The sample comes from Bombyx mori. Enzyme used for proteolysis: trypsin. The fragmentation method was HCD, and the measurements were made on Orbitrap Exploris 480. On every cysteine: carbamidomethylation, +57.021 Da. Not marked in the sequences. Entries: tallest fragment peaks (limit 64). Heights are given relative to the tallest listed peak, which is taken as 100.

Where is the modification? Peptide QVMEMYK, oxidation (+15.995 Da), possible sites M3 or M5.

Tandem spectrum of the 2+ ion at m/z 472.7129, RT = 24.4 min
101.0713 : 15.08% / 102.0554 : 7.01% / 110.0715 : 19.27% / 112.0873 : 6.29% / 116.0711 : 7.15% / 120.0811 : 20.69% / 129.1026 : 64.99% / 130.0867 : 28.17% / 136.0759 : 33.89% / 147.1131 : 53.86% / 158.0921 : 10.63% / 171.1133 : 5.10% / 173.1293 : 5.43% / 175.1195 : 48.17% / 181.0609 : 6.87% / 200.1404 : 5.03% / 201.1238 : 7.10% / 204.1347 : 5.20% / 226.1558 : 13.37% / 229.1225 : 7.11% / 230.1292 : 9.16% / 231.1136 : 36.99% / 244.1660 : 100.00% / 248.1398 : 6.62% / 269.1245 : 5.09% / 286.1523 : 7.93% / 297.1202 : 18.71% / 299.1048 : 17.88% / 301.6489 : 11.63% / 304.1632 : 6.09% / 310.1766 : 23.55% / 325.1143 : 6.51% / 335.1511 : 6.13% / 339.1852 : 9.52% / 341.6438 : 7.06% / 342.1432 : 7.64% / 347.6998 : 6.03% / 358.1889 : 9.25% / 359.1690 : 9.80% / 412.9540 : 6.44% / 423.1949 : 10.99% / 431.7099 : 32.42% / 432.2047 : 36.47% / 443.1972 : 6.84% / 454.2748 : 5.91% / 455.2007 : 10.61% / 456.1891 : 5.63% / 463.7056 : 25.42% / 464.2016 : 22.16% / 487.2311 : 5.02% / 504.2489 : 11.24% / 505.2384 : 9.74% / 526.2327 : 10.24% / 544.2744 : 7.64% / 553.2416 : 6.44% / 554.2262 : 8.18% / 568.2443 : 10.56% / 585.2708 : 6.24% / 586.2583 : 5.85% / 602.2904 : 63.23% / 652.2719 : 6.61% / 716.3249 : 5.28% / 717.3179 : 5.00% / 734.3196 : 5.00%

Checked against b3 at 359.1690 and y4 at 586.2583: M5 fits, no fit for M3. The modification is assigned to M5: QVMEM[+15.9949]YK.

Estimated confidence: 95%
Peaks accounted for: [(129.1026, "y1-H2O"), (147.1131, "y1"), (136.0759, "imm Y"), (130.0867, "y1-NH3"), (463.7056, "p-H2O^2+"), (310.1766, "y2"), (464.2016, "p-NH3^2+"), (101.0713, "a1"), (568.2443, "y4-H2O"), (359.1690, "b3"), (342.1432, "b3-NH3"), (102.0554, "imm E"), (586.2583, "y4"), (200.1404, "a2"), (734.3196, "b6-CH4SO")]